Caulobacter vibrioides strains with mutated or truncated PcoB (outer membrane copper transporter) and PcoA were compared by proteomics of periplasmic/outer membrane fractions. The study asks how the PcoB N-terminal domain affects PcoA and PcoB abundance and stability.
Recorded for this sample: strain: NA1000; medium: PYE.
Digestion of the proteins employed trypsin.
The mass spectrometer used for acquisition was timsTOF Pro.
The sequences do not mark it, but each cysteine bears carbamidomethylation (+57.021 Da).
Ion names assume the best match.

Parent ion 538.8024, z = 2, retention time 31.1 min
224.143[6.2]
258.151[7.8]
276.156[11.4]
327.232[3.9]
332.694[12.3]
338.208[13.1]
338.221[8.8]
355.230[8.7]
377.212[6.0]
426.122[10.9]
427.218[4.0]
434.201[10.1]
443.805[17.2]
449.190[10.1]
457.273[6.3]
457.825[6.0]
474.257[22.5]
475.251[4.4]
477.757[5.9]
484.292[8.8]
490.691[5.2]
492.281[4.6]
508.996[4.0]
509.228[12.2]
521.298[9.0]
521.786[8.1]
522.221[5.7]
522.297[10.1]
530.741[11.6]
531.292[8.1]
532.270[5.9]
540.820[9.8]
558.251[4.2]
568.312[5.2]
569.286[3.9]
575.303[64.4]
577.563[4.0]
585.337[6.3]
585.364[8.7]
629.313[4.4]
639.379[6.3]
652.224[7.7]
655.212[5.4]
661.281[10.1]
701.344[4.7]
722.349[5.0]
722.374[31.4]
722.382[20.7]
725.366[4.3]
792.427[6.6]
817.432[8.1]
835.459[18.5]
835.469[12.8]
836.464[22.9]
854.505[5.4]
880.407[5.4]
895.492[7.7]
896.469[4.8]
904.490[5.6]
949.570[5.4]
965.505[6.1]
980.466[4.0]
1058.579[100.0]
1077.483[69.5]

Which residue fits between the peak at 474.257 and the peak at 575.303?
The separation is 101.046, consistent with threonine (T) at residue mass 101.048.

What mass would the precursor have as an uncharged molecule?
Mass (neutral) 1075.590 Da, computed as (m/z − 1.00728) × 2.

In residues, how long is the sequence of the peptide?
9 residues long.

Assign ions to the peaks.
y2 +EK at 276.156; y4 +PT at 474.257; y5 +T at 575.303; y6 +F at 722.374; y7 +L at 835.459; b2-H2O at 224.143; b3-NH3 at 338.208; b4-H2O at 484.292; b5-H2O at 585.337

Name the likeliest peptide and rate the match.
QLLFTPTEK
Probability correct: 99%

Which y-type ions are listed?
y2, y4, y5, y6 and y7.

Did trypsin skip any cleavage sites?
Missed cleavages: none.

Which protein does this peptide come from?
TonB-dependent receptor (CCNA_02048, A0A0H3C9P0), residues 240 to 248.